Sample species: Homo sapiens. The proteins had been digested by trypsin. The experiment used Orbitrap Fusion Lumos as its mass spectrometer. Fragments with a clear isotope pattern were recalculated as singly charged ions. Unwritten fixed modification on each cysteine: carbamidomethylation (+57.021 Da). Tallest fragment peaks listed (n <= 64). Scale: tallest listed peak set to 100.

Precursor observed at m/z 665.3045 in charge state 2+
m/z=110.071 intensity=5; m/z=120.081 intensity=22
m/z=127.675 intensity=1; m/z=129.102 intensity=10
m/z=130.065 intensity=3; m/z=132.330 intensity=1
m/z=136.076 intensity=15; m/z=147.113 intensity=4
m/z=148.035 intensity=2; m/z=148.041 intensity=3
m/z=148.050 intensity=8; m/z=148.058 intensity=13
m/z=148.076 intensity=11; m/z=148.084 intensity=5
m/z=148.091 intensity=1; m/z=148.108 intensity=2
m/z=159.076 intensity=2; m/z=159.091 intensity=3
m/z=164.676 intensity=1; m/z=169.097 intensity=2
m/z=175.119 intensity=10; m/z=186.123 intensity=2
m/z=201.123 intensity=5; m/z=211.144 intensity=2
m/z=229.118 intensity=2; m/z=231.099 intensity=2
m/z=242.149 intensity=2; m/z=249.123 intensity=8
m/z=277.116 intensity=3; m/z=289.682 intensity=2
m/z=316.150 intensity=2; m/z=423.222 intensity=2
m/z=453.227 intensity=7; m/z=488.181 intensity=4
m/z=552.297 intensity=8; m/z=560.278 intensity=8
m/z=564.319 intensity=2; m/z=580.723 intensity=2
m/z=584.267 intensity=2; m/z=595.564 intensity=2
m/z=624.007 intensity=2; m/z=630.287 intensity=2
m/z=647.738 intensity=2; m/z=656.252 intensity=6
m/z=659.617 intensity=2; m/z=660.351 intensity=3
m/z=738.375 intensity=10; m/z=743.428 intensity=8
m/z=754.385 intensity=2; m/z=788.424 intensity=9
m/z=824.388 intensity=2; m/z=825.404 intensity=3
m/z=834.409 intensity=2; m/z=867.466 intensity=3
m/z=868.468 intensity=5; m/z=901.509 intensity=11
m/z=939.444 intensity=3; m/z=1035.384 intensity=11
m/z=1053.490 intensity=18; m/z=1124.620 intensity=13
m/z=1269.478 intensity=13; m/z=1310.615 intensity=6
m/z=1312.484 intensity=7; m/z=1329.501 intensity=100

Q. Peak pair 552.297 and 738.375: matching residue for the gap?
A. They sit 186.078 apart, and that matches tryptophan (W) (residue mass 186.079).

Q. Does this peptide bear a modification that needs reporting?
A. No modifications to list.

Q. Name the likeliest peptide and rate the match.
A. FENNSWVFMR
Assignment confidence: very strong, 99%

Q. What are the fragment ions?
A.
120.081 Imm-F
1053.490 y8
175.119 y1
738.375 y5
552.297 y4
249.123 a2
453.227 y3
488.181 b4-NH3
159.091 Imm-W
277.116 b2
939.444 y7
825.404 y6

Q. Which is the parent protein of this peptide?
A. mRNA-capping enzyme (RNGTT, O60942), residues 519 to 528.

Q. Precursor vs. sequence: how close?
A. The calculated m/z comes out at 665.3059, for an error of -2.1 ppm.

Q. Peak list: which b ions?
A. b2.